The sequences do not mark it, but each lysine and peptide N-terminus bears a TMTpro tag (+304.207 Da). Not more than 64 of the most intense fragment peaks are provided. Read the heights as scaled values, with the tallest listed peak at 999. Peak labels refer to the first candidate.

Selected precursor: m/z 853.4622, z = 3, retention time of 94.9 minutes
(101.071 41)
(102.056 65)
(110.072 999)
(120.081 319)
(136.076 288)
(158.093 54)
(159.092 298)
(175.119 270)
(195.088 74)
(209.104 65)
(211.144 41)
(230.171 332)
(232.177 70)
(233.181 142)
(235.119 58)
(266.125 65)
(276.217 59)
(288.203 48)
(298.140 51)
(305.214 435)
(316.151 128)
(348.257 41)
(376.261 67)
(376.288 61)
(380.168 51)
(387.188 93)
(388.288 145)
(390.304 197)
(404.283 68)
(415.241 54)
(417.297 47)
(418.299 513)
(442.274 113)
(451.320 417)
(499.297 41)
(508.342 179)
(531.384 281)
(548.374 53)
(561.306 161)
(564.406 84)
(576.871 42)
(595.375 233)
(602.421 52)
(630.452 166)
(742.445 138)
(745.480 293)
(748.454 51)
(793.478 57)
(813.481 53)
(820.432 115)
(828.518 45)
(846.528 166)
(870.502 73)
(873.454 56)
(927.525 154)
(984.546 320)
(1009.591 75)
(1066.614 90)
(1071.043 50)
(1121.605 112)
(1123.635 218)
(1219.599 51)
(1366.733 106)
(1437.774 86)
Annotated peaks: y1 +K = 451.320, y2 +G = 508.342, y3 +S = 595.375, y4 +F = 742.445, y5 +A = 813.481, y6 +G = 870.502, y7 +G = 927.525, y8 +G = 984.546, y9 +H = 1121.605, y9++ = 561.306, y19++ = 1071.043, b1 +I = 418.299, b2 +I = 531.384, b3 +V = 630.452, b4 +D = 745.480, b5 +T = 846.528, b6 +Y = 1009.591, b7 +G = 1066.614, b8 +G = 1123.635, b10 +WG = 1366.733, b11 +A = 1437.774, b15++ = 873.454, b5-H2O = 828.518, a1 = 390.304, internal-HG = 195.088, internal-AH = 209.104, internal-GAH = 266.125, internal-VDT-H2O = 298.140, internal-VDT = 316.151, imm. H = 110.072, imm. F = 120.081, imm. Y = 136.076, imm. W = 159.092, tag ion = 305.214
Peptide: IIVDTYGGWGAHGGGAFSGK [secure]
Modifications: only the fixed ones
Formula: C105[13C]14H178N26[15N]4O32
Mass error: +2.9 ppm
Matched intensity: 74%
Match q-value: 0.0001
Neutral mass: 2557.365 Da
Order not fixed by the main ion series: W9-G10

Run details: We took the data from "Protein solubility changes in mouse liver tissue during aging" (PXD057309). Source species: Mus musculus. Experimental condition: run type: fraction series; material: liver; fraction: 15. Proteolysis was carried out with trypsin. Instrument and fragmentation method: Orbitrap Exploris 480, HCD.